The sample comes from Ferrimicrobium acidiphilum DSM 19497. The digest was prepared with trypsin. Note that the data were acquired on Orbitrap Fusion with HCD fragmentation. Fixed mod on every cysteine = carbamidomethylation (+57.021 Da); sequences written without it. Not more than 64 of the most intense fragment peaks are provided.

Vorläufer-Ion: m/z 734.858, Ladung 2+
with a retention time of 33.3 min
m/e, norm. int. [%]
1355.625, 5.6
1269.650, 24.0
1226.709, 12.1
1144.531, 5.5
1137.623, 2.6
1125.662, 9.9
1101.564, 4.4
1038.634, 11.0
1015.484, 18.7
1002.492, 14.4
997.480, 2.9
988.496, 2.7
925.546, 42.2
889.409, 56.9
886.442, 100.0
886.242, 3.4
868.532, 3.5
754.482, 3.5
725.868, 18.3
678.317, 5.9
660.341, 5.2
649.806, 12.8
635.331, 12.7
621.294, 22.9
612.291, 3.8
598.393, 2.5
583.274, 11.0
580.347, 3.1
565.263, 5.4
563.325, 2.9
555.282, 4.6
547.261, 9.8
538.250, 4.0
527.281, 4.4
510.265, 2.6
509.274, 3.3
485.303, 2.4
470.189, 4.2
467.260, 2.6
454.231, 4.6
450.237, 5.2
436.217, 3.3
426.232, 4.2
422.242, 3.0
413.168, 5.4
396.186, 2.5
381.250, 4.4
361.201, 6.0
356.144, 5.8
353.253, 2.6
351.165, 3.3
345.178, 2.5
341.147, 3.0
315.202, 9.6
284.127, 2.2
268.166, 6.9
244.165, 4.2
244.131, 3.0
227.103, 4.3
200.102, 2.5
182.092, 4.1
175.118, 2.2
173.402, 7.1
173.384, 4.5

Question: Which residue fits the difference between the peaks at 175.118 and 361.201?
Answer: A gap of 186.083 fits tryptophan (W), residue mass 186.079.

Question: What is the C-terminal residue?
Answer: Residue: arginine (R).

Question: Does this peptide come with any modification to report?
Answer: The answer is no.

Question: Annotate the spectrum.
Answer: 175.118 -> y1; 284.127 -> int GPE; 341.147 -> int GGPE; 356.144 -> int PEE; 361.201 -> y2; 413.168 -> int GPEE; 426.232 -> a5; 436.217 -> b5-H2O; 454.231 -> b5; 547.261 -> y4; 555.282 -> a6; 565.263 -> b6-H2O; 583.274 -> b6; 612.291 -> y10-H2O++; 621.294 -> y10++; 649.806 -> y11++; 660.341 -> y5; 678.317 -> y12++; 886.442 -> y7; 997.480 -> y8-H2O; 1015.484 -> y8; 1144.531 -> y9; 1355.625 -> y12

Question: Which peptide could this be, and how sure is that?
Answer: LGGPEEPELGEWR
Confidence: 99%
Likely co-fragmented peptide: SGVTSLGNGVLAVAPK (2+), giving 244.131 -> b3; 244.165 -> y2; 315.202 -> y3; 345.178 -> b4; 598.393 -> y6; 754.482 -> y8; 868.532 -> y9; 925.546 -> y10; 1038.634 -> y11; 1125.662 -> y12; 1226.709 -> y13